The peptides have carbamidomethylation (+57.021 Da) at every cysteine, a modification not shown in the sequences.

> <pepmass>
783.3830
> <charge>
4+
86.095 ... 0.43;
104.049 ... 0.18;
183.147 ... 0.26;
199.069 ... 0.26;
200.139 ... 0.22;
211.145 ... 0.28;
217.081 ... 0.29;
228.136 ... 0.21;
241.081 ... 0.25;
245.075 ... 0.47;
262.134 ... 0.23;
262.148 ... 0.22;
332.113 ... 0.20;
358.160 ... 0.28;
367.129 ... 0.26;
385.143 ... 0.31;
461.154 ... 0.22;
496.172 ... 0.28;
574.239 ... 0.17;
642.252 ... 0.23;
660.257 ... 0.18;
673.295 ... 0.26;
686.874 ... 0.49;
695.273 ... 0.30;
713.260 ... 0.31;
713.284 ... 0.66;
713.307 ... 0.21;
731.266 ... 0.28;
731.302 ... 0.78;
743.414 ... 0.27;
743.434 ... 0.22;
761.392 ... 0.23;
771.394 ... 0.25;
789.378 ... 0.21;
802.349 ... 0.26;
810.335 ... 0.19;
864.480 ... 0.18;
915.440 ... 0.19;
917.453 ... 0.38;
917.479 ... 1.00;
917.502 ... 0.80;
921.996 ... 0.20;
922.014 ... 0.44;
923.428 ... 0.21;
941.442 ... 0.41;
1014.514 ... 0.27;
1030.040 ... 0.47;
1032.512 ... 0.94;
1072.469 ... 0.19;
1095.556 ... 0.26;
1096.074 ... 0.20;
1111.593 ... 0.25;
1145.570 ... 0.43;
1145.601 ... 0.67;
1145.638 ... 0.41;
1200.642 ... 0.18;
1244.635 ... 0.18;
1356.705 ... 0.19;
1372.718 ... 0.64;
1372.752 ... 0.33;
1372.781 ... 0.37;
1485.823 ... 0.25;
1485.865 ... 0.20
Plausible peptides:
1. EEGSEQAPLMSEDELINIIDGVLRDDDK: 90%
Mods: none
Chemical formula: C130H212N34O53S
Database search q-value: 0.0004
Measured neutral mass: 3129.503 Da
Order not shown by the fragments: E1-Q6, P8-L9, S11-E12, E14-L15, N17-I18, G21-V22, L23-D26, D27-K28
Peaks accounted for: 86.095 [imm(L/I)]; 241.081 [b2-H2O]; 262.148 [y2]; 332.113 [internal SED]; 385.143 [b4-H2O]; 461.154 [internal SEDE]; 642.252 [b6-H2O]; 660.257 [b6]; 673.295 [internal PLMSED]; 686.874 [y12(2+)]; 713.284 [b7-H2O]; 731.302 [b7]; 743.414 [y13(2+)]; 761.392 [y6]; 810.335 [b8-H2O]; 864.480 [y15(2+)]; 917.479 [y8]; 921.996 [y16(2+)]; 923.428 [b9-H2O]; 941.442 [b9]; 1014.514 [y9-H2O]; 1030.040 [y18(2+)]; 1032.512 [y9]; 1072.469 [b10]; 1095.556 [y19(2+)]; 1145.570 [y10]; 1200.642 [y21(2+)]; 1372.718 [y12]; 1485.823 [y13]

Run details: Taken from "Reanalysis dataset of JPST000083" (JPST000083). The sample was obtained from Homo sapiens. Deep proteome profiling of a human induced pluripotent stem cell line by single-shot LC-MS/MS on a two-meter monolithic silica C18 capillary column without prefractionation. there are no experimental groups. iPSC protein digest analysed without prefractionation on a two-meter monolithic silica C18 capillary column coupled to a TripleTOF 5600; data searched with ProteinPilot, X!Tandem and Comet against UniProt/Swiss-Prot human. Sample details: strain: 414C2 induced pluripotent stem cell line; material: cells. The enzyme used for digestion was trypsin. The mass spectrometer was TripleTOF 5600.